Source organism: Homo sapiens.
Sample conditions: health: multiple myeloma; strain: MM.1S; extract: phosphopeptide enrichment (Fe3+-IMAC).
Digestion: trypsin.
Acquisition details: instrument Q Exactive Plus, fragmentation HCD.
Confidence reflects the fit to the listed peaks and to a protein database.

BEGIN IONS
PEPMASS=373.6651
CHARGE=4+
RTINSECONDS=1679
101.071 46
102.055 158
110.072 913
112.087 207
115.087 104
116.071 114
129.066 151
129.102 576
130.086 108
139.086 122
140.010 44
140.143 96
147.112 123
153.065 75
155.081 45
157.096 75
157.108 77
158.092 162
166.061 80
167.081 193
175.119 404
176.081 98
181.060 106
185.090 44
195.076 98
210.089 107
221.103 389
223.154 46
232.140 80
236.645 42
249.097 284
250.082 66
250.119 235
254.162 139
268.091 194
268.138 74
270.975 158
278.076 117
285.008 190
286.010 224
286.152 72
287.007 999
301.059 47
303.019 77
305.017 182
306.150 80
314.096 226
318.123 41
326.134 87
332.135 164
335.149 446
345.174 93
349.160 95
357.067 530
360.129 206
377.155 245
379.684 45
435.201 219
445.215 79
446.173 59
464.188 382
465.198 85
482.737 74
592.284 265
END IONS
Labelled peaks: 175.12: y1 +R; 335.15: y2 +C(cam); 464.19: y3 +E; 592.28: y4 +K; 345.17: y5++ +P; 157.11: y1-H2O; 158.09: y1-NH3; 318.12: y2-NH3; 446.17: y3-H2O; 379.68: y6-H3PO4++; 377.16: b3-H2O; 102.06: a1; 101.07: imm Q; 110.07: imm H; 112.09: imm R-NH3
Potential peptides:
1. EQHLQS(ph)PKEC(cam)R (confidence 99%)
Elemental formula: C57H95N20O23PS; Monoisotopic mass: 1490.6337 Da; Backbone bonds with an ion: 5 of 10; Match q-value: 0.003; Taxon: Homo sapiens; Observed mass: 1490.631 Da